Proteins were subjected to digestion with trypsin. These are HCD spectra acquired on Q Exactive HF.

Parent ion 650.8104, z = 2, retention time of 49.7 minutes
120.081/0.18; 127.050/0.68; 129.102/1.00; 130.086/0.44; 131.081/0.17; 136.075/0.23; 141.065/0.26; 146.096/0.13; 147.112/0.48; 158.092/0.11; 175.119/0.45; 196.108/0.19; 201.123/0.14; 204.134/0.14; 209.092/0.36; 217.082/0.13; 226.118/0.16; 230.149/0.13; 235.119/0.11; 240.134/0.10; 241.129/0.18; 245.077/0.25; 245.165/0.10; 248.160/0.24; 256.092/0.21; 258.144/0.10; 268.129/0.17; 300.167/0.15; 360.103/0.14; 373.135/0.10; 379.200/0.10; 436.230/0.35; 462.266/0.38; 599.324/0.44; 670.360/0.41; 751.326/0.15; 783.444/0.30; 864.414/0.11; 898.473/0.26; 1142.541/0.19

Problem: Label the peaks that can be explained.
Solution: 131.08 a2, 141.07 b2-H2O, 158.09 y1-NH3, 175.12 y1, 256.09 b3-H2O, 360.10 int. DED, 462.27 y4, 599.32 y5, 670.36 y6, 783.44 y7, 898.47 y8, 1142.54 y10

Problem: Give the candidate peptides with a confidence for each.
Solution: GTDEDLAHSSIR, probability 99%

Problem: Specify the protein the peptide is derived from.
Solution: Cysteine desulfurase (NFS1, Q9Y697), residues 396 to 407.

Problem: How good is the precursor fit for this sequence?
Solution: By calculation the m/z is 650.8100, which means an error of +0.6 ppm.

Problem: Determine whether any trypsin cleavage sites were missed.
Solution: Count: 0.